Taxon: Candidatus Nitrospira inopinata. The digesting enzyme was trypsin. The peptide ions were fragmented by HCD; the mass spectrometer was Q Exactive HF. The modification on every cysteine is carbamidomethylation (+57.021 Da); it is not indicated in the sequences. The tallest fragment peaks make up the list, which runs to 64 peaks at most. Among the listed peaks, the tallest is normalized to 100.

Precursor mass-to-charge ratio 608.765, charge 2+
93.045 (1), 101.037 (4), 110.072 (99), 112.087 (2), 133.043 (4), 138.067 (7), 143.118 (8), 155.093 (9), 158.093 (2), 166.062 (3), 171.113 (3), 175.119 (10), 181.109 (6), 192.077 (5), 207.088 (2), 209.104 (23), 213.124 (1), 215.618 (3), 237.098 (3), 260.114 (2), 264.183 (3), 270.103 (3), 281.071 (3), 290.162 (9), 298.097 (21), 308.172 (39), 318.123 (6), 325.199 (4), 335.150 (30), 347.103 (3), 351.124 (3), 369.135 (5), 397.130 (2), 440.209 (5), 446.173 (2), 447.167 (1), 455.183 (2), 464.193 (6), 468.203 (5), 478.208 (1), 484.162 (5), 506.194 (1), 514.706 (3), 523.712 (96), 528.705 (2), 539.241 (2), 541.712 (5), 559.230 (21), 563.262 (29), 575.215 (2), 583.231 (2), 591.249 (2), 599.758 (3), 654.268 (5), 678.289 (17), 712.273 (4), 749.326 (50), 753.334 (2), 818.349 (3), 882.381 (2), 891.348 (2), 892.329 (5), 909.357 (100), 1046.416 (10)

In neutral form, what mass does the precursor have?
1215.515 Da, calculated as (m/z − 1.00728) × 2.

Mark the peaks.
175.119 [y1 +R] | 335.150 [y2 +C] | 464.193 [y3 +E] | 563.262 [y4 +V] | 678.289 [y5 +D] | 749.326 [y6 +A] | 909.357 [y7 +C] | 455.183 [y7 2+] | 1046.416 [y8 +H] | 523.712 [y8 2+] | 559.230 [y9 2+ +A] | 171.113 [b2 +VA] | 308.172 [b3 +H] | 468.203 [b4 +C] | 539.241 [b5 +A] | 654.268 [b6 +D] | 753.334 [b7 +V] | 882.381 [b8 +E] | 158.093 [y1-NH3] | 318.123 [y2-NH3] | 447.167 [y3-NH3] | 891.348 [y7-H2O] | 892.329 [y7-NH3] | 514.706 [y8-H2O 2+] | 290.162 [b3-H2O] | 143.118 [a2] | 440.209 [a4] | 599.758 [precursor-H2O 2+] | 181.109 [int AH-CO] | 209.104 [int AH] | 270.103 [int HC-CO] | 298.097 [int HC] | 347.103 [int CAD] | 369.135 [int AHC] | 446.173 [int CADV] | 484.162 [int HCAD] | 110.072 [immonium H] | 112.087 [immonium R-NH3] | 133.043 [immonium C(cam)]

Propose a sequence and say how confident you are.
VAHCADVECR
Est. probability: 0.99

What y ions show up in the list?
y1, y2, y3, y4, y5, y6, y7, y8 and y9.

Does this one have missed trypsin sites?
None present.

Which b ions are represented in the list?
b2, b3, b4, b5, b6, b7 and b8.

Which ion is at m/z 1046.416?
It is y8 at m/z 1046.416: the last 8 residues (HCADVECR), charge 1+.